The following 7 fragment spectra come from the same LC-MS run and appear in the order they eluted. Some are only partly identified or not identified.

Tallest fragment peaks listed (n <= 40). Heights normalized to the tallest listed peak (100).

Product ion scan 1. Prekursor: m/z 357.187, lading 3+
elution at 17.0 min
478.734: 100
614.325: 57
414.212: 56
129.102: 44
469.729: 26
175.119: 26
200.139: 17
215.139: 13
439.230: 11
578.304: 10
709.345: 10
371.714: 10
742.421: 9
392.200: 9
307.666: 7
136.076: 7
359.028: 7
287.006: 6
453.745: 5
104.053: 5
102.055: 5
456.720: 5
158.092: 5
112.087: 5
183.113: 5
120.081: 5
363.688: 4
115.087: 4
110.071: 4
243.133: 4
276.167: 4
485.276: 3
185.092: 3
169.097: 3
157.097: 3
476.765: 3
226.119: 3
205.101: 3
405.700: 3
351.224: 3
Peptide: unknown

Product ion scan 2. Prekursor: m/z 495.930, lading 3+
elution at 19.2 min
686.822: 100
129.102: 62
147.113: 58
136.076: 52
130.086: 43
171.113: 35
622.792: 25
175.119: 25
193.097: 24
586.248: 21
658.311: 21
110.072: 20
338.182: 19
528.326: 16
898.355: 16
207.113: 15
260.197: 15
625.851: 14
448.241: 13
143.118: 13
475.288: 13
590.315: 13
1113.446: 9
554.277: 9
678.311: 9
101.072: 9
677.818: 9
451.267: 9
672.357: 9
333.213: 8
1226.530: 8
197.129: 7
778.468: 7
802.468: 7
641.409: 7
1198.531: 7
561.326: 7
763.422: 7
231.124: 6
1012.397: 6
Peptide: GYKHTLNQ[-17.0265]IDSVK, speculative, 20%; alternatively GYKHTLN[-17.0265]QIDSVK, speculative, 20%; alternatively something unlisted, tentative, 60%
Peak identities (first sequence): {"110.07": "imm H", "129.10": "y1-H2O", "130.09": "y1-NH3", "136.08": "imm Y", "147.11": "y1", "193.10": "a2", "333.21": "y3", "448.24": "y4", "561.33": "y5", "672.36": "y6"}

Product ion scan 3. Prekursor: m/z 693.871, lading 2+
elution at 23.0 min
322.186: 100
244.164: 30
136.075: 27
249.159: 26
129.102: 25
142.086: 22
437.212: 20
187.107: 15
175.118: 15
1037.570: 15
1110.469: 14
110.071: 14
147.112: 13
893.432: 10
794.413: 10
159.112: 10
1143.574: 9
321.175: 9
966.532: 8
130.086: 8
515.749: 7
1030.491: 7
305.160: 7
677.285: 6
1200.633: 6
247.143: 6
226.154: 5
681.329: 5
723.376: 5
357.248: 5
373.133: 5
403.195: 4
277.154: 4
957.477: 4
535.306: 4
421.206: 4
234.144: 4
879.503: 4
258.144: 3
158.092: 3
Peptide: K[+58.0055]YASSANLHLPK, fair, 75%; alternatively something unlisted, speculative, 25%
Peak identities: {"110.07": "imm H", "129.10": "y1-H2O", "130.09": "y1-NH3", "136.08": "imm Y", "147.11": "y1", "159.11": "a1", "226.15": "y2-H2O", "244.16": "y2", "357.25": "y3", "403.20": "b3-H2O", "421.21": "b3", "515.75": "b9++", "879.50": "y8", "893.43": "b8", "966.53": "y9", "1030.49": "b9", "1037.57": "y10", "1143.57": "b10", "1200.63": "y11"}

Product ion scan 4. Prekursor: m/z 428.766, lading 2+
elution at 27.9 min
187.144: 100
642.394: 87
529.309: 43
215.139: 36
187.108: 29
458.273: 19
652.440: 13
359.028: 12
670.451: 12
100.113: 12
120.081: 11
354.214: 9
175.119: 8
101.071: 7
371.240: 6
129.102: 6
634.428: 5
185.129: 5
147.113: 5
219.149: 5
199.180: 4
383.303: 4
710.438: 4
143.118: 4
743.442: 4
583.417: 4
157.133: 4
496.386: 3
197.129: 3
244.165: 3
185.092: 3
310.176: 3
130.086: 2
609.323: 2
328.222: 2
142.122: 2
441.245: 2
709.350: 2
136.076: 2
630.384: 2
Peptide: TLLASPVR, firm, 99%
Calculated monoisotopic mass: 855.5178 Da
Source protein: Alpha-2-macroglobulin (A2M, Q7SIH1)
Position in protein: 703-710
Specificity: one end was not made by the enzyme
Peak identities: {"157.13": "internal LA-CO", "175.12": "y1", "185.09": "internal SP", "185.13": "internal LA", "187.14": "a2", "197.13": "b2-H2O", "215.14": "b2", "328.22": "b3", "354.21": "y3-NH3", "371.24": "y3", "441.25": "y4-NH3", "458.27": "y4", "529.31": "y5", "642.39": "y6"}

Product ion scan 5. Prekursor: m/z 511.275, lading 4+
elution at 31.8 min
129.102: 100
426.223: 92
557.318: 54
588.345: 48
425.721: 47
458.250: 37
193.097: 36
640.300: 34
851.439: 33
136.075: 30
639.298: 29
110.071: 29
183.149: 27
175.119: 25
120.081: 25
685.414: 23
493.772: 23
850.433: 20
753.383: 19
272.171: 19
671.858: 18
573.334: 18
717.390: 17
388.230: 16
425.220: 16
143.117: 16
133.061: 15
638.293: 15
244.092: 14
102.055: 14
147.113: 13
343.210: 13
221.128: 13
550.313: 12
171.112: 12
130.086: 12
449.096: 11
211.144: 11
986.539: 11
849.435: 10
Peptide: GYKHTLN[+0.9840]QIDSVKVWPR, fair, 75%; alternatively GYKHTLNQ[+0.9840]IDSVKVWPR, speculative, 25%
Source protein: Alpha-2-HS-glycoprotein (AHSG, P12763)
Position in protein: 55-71
Peak identities (first sequence): {"110.07": "imm H", "136.08": "imm Y", "175.12": "y1", "193.10": "a2", "272.17": "y2", "343.21": "y5++", "458.25": "y3", "493.77": "y8++", "550.31": "y9++", "557.32": "y4", "671.86": "y11++", "685.41": "y5", "986.54": "y8"}

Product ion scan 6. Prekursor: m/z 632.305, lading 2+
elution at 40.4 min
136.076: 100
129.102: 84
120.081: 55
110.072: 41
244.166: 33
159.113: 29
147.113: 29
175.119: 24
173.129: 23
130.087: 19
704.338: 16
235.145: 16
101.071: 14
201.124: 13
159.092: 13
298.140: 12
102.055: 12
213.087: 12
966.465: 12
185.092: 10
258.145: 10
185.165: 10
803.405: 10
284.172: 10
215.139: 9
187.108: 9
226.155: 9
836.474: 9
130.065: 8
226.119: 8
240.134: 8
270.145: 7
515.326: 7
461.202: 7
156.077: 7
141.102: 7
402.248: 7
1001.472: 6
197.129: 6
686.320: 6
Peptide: SD[-18.0106]LYVSDAFHK, tentative, 55%; alternatively S[-18.0106]DLYVSDAFHK, speculative, 35%
Source protein: Antithrombin-III (SERPINC1, P41361)
Position in protein: 393-403
Peak identities (first sequence): {"110.07": "imm H", "120.08": "imm F", "129.10": "y1-H2O", "130.09": "y1-NH3", "136.08": "imm Y", "147.11": "y1", "159.11": "internal VS-CO", "187.11": "internal VS", "270.15": "a3", "284.17": "y2", "298.14": "b3", "461.20": "b4", "686.32": "y6-H2O", "704.34": "y6", "803.41": "y7", "966.47": "y8"}

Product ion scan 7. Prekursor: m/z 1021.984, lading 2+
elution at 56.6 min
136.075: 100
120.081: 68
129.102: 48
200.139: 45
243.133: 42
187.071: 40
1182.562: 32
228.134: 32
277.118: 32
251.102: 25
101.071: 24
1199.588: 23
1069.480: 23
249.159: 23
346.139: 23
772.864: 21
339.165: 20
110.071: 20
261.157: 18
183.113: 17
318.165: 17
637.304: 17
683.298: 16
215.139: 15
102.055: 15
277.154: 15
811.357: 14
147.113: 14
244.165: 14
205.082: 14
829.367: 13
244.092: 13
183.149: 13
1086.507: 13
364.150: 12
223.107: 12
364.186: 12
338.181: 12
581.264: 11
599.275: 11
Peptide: QVQDQTEKELFESYIEG, good, 90%
Calculated monoisotopic mass: 2041.9480 Da
Source protein: Prothrombin (F2, P00735)
Position in protein: 349-365
Specificity: one end was not made by the enzyme
Peak identities: {"101.07": "a1", "102.06": "imm E", "120.08": "imm F", "136.08": "imm Y", "187.07": "y2-H2O", "200.14": "a2", "205.08": "y2", "215.14": "internal EL-CO", "223.11": "internal SY-CO", "228.13": "b2", "243.13": "internal EL", "244.09": "internal QD", "249.16": "internal YI-CO", "251.10": "internal SY", "261.16": "internal LF", "277.12": "internal FE", "277.15": "internal YI", "318.17": "y3", "338.18": "b3-H2O", "339.17": "b3-NH3", "346.14": "internal FES-H2O", "364.15": "internal FES", "364.19": "internal SYI", "581.26": "b5-H2O", "599.28": "b5", "683.30": "b6-NH3", "772.86": "b13-H2O++", "811.36": "b7-H2O", "829.37": "b7", "1069.48": "b9-NH3", "1086.51": "b9", "1182.56": "b10-NH3", "1199.59": "b10"}

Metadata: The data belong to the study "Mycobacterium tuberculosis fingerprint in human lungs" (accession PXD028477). The study covers Homo sapiens and Mycobacterium tuberculosis H37Rv. Sample conditions: material: exhaled breath condensate; extract: total protein, trypsin digest. Enzyme used for proteolysis: trypsin. Instrument used: Q Exactive HF-X.